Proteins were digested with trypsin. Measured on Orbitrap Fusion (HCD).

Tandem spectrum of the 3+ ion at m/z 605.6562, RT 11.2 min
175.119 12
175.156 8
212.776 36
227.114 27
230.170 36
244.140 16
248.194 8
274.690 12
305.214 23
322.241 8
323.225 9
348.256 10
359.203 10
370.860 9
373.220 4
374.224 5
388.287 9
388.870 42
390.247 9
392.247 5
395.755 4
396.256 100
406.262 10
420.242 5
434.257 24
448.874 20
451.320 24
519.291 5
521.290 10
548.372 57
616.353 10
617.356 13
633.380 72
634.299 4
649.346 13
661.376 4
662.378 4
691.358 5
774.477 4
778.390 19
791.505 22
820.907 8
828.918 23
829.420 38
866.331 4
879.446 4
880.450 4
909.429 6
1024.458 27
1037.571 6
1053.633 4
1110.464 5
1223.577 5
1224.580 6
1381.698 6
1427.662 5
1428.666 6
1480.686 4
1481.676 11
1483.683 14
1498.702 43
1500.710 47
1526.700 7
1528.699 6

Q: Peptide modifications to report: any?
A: Yes, record a TMTpro tag on the N-terminus and a TMTpro tag on K10.

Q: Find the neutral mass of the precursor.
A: Using (m/z − 1.00728) × 3, the mass is 1813.947 Da.

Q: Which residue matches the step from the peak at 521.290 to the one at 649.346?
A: The gap comes to 128.056. The residue that fits is glutamine (Q), residue mass 128.059.

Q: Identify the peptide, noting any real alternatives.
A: [+304.2071]-ESQEMDSRPK[+304.2071]
Estimated confidence: near certain

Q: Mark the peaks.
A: 274.690 (y2 2+), 305.214 (tag ion), 396.256 (y4 2+), 406.262 (a1), 434.257 (b1), 451.320 (y1), 519.291 (y6 2+), 521.290 (b2), 548.372 (y2), 634.299 (b8 2+), 649.346 (b3), 691.358 (y9 2+), 774.477 (y4-NH3), 778.390 (b4), 791.505 (y4), 909.429 (b5), 1024.458 (b6), 1037.571 (y6), 1381.698 (y9)

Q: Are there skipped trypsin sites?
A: The peptide contains none.